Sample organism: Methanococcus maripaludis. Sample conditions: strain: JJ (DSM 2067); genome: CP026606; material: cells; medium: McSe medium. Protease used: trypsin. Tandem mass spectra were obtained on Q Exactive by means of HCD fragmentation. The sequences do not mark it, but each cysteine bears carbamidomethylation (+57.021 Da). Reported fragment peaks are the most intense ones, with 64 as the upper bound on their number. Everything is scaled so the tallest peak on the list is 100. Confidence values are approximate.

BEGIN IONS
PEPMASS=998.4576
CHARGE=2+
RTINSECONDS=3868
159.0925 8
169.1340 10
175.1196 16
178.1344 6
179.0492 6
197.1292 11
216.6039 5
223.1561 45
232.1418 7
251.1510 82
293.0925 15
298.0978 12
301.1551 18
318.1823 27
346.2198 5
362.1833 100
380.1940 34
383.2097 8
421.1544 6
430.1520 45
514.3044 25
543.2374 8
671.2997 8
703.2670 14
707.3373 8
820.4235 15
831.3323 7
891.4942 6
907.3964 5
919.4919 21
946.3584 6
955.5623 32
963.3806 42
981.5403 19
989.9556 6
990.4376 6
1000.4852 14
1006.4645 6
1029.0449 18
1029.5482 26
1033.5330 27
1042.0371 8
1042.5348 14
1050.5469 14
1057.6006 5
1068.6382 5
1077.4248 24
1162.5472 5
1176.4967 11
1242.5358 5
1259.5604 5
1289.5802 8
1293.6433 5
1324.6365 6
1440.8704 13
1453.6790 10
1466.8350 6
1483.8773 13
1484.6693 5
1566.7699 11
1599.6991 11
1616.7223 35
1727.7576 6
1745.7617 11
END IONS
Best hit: HLEPTELVNPYCIHCN (prob. 0.99)
Residues whose order the peaks leave open: H1-L2, P4-E6, P10-Y11, C15-N16
Fragment ions: y2+ 293.0925; y3+ 430.1520; y4+ 543.2374; y5+ 703.2670; y7+ 963.3806; y8+ 1077.4248; y9+ 1176.4967; y10+ 1289.5802; y13+ 1616.7223; y14+ 1745.7617; b2+ 251.1510; b3+ 380.1940; b6+ 707.3373; b7+ 820.4235; b8+ 919.4919; b9+ 1033.5330; b11+ 1293.6433; b12+ 1453.6790; b13+ 1566.7699; y7-NH3+ 946.3584; y13-NH3+ 1599.6991; y14-H2O+ 1727.7576; b3-H2O+ 362.1833; a2+ 223.1561; a8+ 891.4942; internal-HC 298.0978; internal-PYC 421.1544; internal-PYCIH 671.2997; internal-PYCIHC 831.3323